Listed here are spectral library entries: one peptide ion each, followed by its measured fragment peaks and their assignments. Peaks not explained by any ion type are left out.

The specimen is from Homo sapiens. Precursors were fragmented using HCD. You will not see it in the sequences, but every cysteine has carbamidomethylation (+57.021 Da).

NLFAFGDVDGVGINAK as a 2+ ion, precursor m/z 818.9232
[120.082,64] immonium F;
[147.113,4] y1;
[191.119,6] int(FA-CO);
[200.140,89] a2;
[218.151,6] y2;
[219.114,11] int(FA);
[228.135,55] b2;
[315.169,5] y3-NH3;
[320.125,6] int(FGD);
[332.196,24] y3;
[347.210,3] a3;
[357.193,10] b3-H2O;
[358.179,11] b3-NH3;
[375.205,100] b3;
[429.214,3] b4-NH3;
[445.278,5] y4;
[446.236,18] b4;
[502.301,48] y5;
[641.373,3] y7-NH3;
[658.391,37] y7;
[755.411,3] y8-H2O;
[773.419,25] y8;
[872.492,18] y9;
[987.513,12] y10;
[1044.532,67] y11;
[1191.604,48] y12;
[1262.650,41] y13;
[1409.720,20] y14;
[1410.719,21] y14 iso1
Probability: 99%

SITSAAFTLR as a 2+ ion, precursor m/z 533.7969
[120.081,5] immonium F;
[143.081,3] int(AA);
[158.092,2] y1-NH3;
[161.092,5] int(TS-CO);
[171.076,8] int(TS-H2O);
[173.128,100] a2;
[175.119,9] y1;
[187.144,2] int(IT-CO);
[189.087,4] int(TS);
[201.123,23] b2;
[215.138,3] int(IT);
[242.113,7] int(TSA-H2O);
[260.123,2] int(TSA);
[271.176,2] y2-NH3;
[284.161,3] b3-H2O;
[288.202,3] y2;
[302.173,4] b3;
[371.191,2] b4-H2O;
[372.225,2] y3-NH3;
[389.250,7] y3;
[442.229,2] b5-H2O;
[519.292,2] y4-NH3;
[536.318,22] y4;
[607.355,33] y5;
[678.391,28] y6;
[747.412,2] y7-H2O;
[765.423,25] y7;
[848.462,2] y8-H2O;
[866.470,47] y8
Probability: 99%

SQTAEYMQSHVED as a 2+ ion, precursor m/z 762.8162
[173.092,12] int(TA);
[199.071,20] b2-NH3;
[216.097,100] b2;
[225.098,8] int(SH);
[237.134,9] int(HV);
[245.076,11] y2-H2O;
[299.134,27] b3-H2O;
[300.116,10] b3-NH3;
[302.134,12] int(TAE);
[317.145,29] b3;
[324.165,10] int(SHV);
[370.171,26] b4-H2O;
[499.214,42] y4;
[517.224,8] b5;
[586.246,29] y5;
[662.277,8] b6-H2O;
[696.294,10] b12++;
[697.279,12] y6-NH3;
[714.303,23] y6;
[845.343,37] y7;
[1008.406,54] y8;
[1119.435,11] y9-H2O;
[1137.451,35] y9;
[1208.484,39] y10;
[1309.533,55] y11
Probability: 99%